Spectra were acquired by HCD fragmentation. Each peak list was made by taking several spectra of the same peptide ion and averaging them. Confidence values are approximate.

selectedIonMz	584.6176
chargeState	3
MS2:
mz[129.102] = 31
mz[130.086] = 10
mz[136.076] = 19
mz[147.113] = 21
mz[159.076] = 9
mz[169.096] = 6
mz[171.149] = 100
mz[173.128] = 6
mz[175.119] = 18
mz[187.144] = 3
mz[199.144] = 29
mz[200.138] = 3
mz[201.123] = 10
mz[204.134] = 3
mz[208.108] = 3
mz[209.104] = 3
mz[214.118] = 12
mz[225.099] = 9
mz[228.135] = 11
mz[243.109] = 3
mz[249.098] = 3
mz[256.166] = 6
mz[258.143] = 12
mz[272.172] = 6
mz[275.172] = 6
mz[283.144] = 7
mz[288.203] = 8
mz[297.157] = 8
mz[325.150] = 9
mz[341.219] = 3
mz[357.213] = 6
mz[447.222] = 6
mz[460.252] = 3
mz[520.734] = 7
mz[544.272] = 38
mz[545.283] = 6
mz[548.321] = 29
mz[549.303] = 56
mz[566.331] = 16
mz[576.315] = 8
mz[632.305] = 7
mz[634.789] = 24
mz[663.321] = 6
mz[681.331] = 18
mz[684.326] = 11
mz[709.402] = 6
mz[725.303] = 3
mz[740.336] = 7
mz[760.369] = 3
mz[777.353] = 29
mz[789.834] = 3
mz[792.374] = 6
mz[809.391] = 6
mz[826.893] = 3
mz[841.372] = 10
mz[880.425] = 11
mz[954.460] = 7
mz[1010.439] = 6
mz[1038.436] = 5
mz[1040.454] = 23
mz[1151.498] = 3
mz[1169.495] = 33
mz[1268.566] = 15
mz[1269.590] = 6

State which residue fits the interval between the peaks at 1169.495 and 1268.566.
Observed difference: 99.071. Matching residue: valine (V). Residue mass: 99.068.

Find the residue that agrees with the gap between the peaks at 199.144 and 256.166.
The peaks are 57.022 apart, matching glycine (G) with residue mass 57.021.

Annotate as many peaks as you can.
147.113: y1, 447.222: y4, 544.272: y5, 681.331: y6, 809.391: y7, 880.425: y8, 1040.454: y9, 520.734: y9++, 1169.495: y10, 1268.566: y11, 634.789: y11++, 684.326: y12++, 777.353: y14++, 826.893: y15++, 199.144: b2, 256.166: b3, 129.102: y1-H2O, 130.086: y1-NH3, 663.321: y6-H2O, 1151.498: y10-H2O, 740.336: y13-NH3++, 171.149: a2, 283.144: internal PNA, 545.283: y5 isotope, 1269.590: y11 isotope

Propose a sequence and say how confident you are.
VVGEVVEC[Carbamidomethyl]AQHPNADK
Match probability: 99%
Alternatives: none found

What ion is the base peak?
The identity of the m/z 171.149 peak is a2: the first 2 residues (VV), charge 1+, minus CO.

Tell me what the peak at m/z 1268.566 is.
At m/z 1268.566: y11, corresponding to the last 11 residues (VECAQHPNADK), charge 1+.

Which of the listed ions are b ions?
b2 and b3.